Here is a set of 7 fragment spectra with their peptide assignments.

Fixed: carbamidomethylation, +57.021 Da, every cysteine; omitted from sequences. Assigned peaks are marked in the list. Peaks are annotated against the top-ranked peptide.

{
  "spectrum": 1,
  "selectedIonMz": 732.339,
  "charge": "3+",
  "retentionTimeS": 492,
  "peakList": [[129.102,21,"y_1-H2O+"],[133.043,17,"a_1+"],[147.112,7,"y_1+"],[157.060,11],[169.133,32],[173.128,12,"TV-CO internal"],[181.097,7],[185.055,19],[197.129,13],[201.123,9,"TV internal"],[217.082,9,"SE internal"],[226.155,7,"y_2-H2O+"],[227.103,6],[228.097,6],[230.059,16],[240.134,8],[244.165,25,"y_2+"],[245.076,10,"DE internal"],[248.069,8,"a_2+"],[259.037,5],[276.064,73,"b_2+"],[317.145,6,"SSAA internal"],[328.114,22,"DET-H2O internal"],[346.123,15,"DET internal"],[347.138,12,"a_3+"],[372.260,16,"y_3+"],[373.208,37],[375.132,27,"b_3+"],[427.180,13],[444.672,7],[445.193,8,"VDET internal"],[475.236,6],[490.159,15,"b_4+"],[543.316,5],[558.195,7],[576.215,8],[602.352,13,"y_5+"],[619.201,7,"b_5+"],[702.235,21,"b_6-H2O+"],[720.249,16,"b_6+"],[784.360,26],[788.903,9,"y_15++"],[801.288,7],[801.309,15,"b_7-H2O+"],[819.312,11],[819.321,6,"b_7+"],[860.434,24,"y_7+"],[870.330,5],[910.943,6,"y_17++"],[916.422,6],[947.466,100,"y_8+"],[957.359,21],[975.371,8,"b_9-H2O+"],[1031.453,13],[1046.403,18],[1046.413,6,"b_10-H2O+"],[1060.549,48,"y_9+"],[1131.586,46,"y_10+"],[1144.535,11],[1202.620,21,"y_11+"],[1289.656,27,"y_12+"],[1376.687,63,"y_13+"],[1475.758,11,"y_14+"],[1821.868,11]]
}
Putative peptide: CDVDETVSSAALSEETEKPK (confidence 99%)
Modifications: only the fixed ones
Chemical formula: C89H147N23O39S
Order taken from the database: C1-D2, T16-E17

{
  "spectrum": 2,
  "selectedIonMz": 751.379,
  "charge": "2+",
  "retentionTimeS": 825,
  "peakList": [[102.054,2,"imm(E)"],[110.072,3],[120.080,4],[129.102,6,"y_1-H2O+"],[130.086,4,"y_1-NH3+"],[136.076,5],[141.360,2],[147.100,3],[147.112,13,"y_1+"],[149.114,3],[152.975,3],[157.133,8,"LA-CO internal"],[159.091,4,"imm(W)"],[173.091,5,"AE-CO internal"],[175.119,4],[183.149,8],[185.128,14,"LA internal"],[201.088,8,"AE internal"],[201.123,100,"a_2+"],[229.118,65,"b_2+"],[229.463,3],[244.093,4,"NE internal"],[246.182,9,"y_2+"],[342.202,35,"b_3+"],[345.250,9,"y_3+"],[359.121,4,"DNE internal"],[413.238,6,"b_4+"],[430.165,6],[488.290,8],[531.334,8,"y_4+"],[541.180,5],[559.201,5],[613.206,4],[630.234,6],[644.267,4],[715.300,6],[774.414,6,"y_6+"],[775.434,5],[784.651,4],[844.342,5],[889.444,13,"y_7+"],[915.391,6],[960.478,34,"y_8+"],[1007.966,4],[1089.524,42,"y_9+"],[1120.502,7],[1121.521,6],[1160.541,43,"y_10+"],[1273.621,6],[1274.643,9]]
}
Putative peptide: DILAEADNEWVVK (confidence 99%)
Modifications: none
Chemical formula: C67H104N16O23
Order taken from the database: D1-I2, N8-E9

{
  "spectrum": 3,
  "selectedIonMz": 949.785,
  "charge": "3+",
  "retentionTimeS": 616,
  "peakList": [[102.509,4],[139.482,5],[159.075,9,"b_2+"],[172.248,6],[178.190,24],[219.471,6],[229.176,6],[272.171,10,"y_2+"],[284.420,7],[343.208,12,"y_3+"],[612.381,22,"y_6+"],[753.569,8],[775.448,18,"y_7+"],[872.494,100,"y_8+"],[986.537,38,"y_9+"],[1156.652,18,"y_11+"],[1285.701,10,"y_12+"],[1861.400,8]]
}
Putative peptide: TGGGGGGSGNHPQGPDASAEGLNPYGLVAPR (confidence 90%)
Modifications: none
Chemical formula: C119H183N39O43
Order taken from the database: T1-G2, G3-A19, G21-L22, G26-V28, P30-R31

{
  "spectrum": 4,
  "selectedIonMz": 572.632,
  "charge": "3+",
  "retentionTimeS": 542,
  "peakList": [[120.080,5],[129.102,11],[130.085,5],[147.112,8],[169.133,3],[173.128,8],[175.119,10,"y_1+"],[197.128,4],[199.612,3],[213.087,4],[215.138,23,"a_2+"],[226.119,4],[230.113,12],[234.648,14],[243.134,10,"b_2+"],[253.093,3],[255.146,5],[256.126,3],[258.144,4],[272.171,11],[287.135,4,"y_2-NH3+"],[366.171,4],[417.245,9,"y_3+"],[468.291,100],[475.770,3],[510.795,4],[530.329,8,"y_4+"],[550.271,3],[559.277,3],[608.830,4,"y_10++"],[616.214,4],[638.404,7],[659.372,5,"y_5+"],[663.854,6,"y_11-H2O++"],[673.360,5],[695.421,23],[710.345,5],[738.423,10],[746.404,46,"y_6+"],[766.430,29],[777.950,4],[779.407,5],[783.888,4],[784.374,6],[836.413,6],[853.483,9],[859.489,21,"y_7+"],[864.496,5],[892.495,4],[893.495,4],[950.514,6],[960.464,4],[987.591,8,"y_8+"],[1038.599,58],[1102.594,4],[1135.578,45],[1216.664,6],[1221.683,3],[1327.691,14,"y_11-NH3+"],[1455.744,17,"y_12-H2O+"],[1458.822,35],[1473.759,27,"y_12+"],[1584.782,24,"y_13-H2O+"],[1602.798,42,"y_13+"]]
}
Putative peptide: IEEQNDKISELIER (confidence 99%)
Modifications: none
Chemical formula: C72H122N20O28
Order taken from the database: E3-Q4, N5-D6, I12-E13

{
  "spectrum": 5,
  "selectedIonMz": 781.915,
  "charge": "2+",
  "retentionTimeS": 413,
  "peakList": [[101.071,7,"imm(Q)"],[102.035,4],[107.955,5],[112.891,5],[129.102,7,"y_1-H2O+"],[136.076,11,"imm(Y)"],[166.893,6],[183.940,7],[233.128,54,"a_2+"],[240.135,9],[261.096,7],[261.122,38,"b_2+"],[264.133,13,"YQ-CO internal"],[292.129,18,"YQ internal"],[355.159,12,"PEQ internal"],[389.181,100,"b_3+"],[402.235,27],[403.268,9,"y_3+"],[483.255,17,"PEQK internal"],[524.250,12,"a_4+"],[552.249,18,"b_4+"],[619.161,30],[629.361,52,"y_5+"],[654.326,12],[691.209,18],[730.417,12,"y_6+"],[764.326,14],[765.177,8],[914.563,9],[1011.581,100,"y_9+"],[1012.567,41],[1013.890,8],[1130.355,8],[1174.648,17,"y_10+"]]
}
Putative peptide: PYQYPALTPEQKK (confidence 99%)
Modifications: none
Chemical formula: C73H111N17O21
Order taken from the database: P1-Y2, P5-L7, P9-E10, Q11-K13

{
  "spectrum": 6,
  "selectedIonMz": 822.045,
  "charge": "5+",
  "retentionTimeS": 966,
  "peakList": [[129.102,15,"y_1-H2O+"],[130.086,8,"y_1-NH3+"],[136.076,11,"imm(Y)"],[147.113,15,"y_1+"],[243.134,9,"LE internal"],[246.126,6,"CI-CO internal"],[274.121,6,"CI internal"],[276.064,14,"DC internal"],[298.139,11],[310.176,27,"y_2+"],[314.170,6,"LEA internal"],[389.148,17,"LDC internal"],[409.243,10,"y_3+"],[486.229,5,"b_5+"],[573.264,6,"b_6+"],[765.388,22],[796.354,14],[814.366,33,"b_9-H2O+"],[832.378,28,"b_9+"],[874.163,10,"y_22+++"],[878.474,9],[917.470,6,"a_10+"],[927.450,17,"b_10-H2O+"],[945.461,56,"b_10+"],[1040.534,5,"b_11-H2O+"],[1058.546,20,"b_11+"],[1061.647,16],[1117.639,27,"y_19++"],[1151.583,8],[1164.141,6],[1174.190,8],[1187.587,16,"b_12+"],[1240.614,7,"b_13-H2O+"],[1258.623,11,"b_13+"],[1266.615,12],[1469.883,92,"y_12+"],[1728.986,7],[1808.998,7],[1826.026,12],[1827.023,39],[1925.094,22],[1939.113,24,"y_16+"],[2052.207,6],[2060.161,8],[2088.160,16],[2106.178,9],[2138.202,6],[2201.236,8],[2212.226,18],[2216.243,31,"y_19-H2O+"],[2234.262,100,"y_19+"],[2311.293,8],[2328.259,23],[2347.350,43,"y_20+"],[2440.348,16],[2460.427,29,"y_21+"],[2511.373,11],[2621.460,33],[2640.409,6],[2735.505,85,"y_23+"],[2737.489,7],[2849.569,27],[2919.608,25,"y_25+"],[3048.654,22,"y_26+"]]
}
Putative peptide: KDGNASGTTLLEALDCILPPTRPTDKPLRLPLQDVYK (confidence 90%)
Modifications: only the fixed ones
Chemical formula: C181H301N49O57S
Order taken from the database: K1-A5, G7-T9, P19-T21, R22-D25, K26-D34

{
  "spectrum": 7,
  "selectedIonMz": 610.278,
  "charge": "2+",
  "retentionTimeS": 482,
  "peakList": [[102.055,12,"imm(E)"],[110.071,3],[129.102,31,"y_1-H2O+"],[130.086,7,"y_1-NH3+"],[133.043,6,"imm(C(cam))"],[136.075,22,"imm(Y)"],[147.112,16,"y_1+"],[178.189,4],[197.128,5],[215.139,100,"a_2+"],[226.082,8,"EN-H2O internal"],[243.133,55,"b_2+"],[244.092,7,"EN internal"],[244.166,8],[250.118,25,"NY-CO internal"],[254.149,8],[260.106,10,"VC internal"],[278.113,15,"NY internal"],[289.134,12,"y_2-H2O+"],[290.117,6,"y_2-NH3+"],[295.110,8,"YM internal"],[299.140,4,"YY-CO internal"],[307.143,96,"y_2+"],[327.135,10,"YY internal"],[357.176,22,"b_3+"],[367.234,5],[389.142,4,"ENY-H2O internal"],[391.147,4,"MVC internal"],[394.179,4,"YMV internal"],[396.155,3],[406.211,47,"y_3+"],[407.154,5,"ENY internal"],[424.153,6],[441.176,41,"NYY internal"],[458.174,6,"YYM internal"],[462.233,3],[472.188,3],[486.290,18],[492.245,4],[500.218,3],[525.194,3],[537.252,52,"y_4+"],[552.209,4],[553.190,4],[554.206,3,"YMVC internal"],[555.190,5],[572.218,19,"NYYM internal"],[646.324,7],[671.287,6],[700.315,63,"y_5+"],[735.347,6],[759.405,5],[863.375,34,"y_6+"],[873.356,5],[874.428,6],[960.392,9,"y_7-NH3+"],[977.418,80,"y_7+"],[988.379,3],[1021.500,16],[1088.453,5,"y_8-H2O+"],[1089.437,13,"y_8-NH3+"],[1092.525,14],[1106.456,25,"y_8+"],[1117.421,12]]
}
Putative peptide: LENYYMVCK (confidence 99%)
Modifications: only the fixed ones
Chemical formula: C54H82N12O16S2
Order taken from the database: none
Apparently also in the isolation window: KAFDICPLEK [z=2] - b_4+ 462.23, y_4+ 486.29, y_5+ 646.32, b_6+ 735.35, y_6+ 759.41, y_7+ 874.43, y_8+ 1021.50

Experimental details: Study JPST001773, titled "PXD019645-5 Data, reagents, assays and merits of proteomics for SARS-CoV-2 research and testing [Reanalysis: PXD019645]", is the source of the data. Peptides were produced with trypsin as the protease. Spectrometer: Orbitrap Fusion Lumos.